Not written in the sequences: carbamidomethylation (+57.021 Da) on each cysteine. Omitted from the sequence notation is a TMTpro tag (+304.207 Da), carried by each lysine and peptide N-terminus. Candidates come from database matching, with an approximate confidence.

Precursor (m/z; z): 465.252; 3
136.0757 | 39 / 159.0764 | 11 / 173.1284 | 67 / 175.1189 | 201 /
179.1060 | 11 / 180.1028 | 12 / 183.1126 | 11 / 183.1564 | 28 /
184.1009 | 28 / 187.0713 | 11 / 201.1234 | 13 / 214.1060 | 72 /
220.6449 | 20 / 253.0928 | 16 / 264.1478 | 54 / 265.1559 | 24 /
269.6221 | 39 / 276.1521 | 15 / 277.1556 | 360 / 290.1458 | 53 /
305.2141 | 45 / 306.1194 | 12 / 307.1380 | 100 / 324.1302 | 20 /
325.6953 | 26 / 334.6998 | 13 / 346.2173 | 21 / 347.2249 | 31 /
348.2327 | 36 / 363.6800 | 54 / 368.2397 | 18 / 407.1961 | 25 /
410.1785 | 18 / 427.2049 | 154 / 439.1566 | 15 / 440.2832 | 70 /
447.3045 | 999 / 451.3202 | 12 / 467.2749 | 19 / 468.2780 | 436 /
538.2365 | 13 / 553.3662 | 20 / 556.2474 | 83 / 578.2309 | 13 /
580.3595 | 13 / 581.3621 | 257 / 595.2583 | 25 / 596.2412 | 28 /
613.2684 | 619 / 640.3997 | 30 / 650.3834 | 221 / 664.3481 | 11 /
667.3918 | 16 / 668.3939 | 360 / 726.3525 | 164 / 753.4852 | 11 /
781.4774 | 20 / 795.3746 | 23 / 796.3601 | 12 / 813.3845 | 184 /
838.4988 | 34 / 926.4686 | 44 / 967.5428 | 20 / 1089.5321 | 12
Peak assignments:
136.0757 Y immonium
159.0764 int GE-CO
173.1284 int LS-CO
175.1189 y1
183.1126 int LS-H2O
187.0713 int GE
201.1234 int LS
214.1060 y3^2
253.0928 int HD
269.6221 y4-H2O^2
290.1458 y2
305.2141 intact tag
306.1194 int GEH-H2O
307.1380 y5^2
324.1302 int GEH
363.6800 y6^2
407.1961 y7^2
410.1785 y3-NH3
427.2049 y3
439.1566 int GEHD
440.2832 a1
468.2780 b1
538.2365 y4-H2O
553.3662 a2
556.2474 y4
581.3621 b2
595.2583 y5-H2O
596.2412 y5-NH3
613.2684 y5
640.3997 a3
650.3834 b3-H2O
668.3939 b3
726.3525 y6
753.4852 a4
781.4774 b4
795.3746 y7-H2O
796.3601 y7-NH3
813.3845 y7
838.4988 b5
926.4686 y8
967.5428 b6
Possible identities:
#1 YLSLGEHDR: 99%
Mods: only the fixed ones | Monoisotopic mass: 1392.7322 Da | Explained intensity: 67% | Organism: Mus musculus | Residues the ladder does not order: none

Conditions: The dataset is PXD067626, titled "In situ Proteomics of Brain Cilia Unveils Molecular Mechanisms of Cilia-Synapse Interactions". Sampled organism(s): Mus musculus. Conditions of this sample: extract: streptavidin-enriched biotinylated proteins; fraction: fraction 4. enzyme=trypsin. Tandem mass spectra were obtained by HCD.